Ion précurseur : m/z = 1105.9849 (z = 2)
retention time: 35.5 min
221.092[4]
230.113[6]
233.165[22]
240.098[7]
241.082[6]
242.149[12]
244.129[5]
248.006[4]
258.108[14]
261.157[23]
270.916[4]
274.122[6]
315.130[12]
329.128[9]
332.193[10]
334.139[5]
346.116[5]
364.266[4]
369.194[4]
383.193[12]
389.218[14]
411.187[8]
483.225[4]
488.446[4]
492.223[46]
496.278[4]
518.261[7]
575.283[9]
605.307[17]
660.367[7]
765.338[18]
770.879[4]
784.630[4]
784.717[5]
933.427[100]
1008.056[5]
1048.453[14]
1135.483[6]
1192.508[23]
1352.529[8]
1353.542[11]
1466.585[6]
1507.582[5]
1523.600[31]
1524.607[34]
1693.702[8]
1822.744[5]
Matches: {"FLQEGIGNC[Carbamidomethyl]GSDPAC[Carbamidomethyl]IC[Carbamidomethyl]ANK": "almost certain"}
Modified residues: carbamidomethylation on C9, carbamidomethylation on C15 and carbamidomethylation on C17 | Chemical formula: C90H143N27O32S3 | Calculated monoisotopic mass: 2209.9555 Da | Precursor error: -0.1 ppm | Protein match: CFEM domain-containing protein (CTHT_0030500, G0S3S8) | Organism: Chaetomium thermophilum | Precursor neutral mass: 2209.955 Da
Fragment ions: {"332.193": "y3", "492.223": "y4", "605.307": "y5", "765.338": "y6", "933.427": "y8", "1048.453": "y9", "1135.483": "y10", "1192.508": "y11", "1352.529": "y12", "1466.585": "y13", "1523.600": "y14", "1693.702": "y16", "1822.744": "y17", "261.157": "b2", "389.218": "b3", "518.261": "b4", "575.283": "b5", "244.129": "y2-NH3", "233.165": "a2", "230.113": "internal QE-CO", "240.098": "internal QE-H2O", "242.149": "internal LQ", "258.108": "internal QE", "274.122": "internal C[Carbamidomethyl]I", "315.130": "internal QEG", "329.128": "internal PAC[Carbamidomethyl]", "346.116": "internal C[Carbamidomethyl]AN", "1353.542": "y12 iso1", "1524.607": "y14 iso1"}

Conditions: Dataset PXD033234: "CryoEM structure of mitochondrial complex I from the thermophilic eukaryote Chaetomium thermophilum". organism=Thermochaetoides thermophila. Sample details: material: purified mitochondrial complex I. Enzymatic digestion was performed using trypsin. Acquired on Orbitrap Fusion Lumos with HCD.